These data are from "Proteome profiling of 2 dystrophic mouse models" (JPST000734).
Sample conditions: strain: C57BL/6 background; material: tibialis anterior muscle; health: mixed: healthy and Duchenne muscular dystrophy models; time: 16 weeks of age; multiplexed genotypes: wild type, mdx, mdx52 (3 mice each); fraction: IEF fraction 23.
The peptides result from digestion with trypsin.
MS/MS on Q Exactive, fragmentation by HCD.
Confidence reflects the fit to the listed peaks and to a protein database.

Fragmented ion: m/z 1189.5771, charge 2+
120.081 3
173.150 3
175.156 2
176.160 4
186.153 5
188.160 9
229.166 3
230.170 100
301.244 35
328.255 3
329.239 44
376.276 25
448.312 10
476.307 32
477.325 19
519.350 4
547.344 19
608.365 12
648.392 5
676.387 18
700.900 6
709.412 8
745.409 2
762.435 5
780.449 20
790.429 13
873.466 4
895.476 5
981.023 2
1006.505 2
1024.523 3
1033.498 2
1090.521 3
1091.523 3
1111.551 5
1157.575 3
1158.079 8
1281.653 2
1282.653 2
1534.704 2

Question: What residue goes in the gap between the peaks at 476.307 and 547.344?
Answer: Gap 71.037: alanine (A), residue mass 71.037.

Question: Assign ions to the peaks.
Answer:
120.081: imm(F)
230.170: tag ion
301.244: a1
329.239: b1
376.276: y1
448.312: a2
476.307: b2
477.325: y2
519.350: a3
547.344: b3
608.365: y3
648.392: a4
676.387: b4
709.412: y4
762.435: y5-H2O
780.449: y5
790.429: b5
873.466: b6-CH4SO
895.476: y6
1006.505: y7-H2O
1024.523: y7
1033.498: b7-CH4SO
1090.521: b8-CH4SO
1091.523: b8-CH4SO M+1
1111.551: y8
1157.575: parent-CH4SO^2
1158.079: parent-CH4SO^2 M+1
1281.653: y10
1282.653: y10 M+1
1534.704: b12-CH4SO

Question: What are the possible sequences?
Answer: (tmt)-VFAENM(ox)C(cam)GLSEDATMTK(tmt) - secure

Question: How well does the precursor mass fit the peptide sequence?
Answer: Calculated m/z: 1189.5758; error: +1.1 ppm.

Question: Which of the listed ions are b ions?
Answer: b1, b2, b3, b4 and b5.

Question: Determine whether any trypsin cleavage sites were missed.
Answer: It has none.

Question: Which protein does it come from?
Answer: Myosin-binding protein C, slow-type (Mybpc1, A0A571BEN1), residues 974 to 990.